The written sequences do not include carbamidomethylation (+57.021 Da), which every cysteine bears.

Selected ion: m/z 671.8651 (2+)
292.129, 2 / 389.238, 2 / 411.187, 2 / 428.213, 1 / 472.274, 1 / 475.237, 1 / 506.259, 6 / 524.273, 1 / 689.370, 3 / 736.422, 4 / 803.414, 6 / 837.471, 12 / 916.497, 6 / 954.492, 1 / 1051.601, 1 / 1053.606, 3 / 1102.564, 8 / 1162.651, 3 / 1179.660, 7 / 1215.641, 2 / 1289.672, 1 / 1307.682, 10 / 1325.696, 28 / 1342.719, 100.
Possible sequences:
1. YQK(+86.04)TFTVIEK [0.90]
PTMs: hydroxyisobutyrylation on K3 | Elemental formula: C63H99N13O19 | Explained intensity: 65% | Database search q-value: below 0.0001 | Protein match: Delta(3,5)-Delta(2,4)-dienoyl-CoA isomerase, mitochondrial (Ech1, O35459) | Location: 148-157 | Species: Mus musculus | Measured neutral mass: 1341.716 Da | Order taken from the database: F5-T6, I8-K10
Assigned peaks:
m/z 389.238: y3
m/z 736.422: y6
m/z 837.471: y7
m/z 1051.601: y8
m/z 1179.660: y9
m/z 292.129: b2
m/z 506.259: b3
m/z 428.213: b6^2
m/z 954.492: b7
m/z 1342.719: precursor

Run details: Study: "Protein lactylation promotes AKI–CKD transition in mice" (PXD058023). Source species: Mus musculus. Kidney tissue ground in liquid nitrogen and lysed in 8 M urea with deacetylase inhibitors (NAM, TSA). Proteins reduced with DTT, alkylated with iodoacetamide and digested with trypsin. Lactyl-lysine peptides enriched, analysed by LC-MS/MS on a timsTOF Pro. Sample conditions: material: kidney. Proteolytic enzyme: trypsin. Instrument used: timsTOF Pro. These are deconvoluted peaks, so an ion of higher charge, the precursor included, can appear at its 1+ m/z.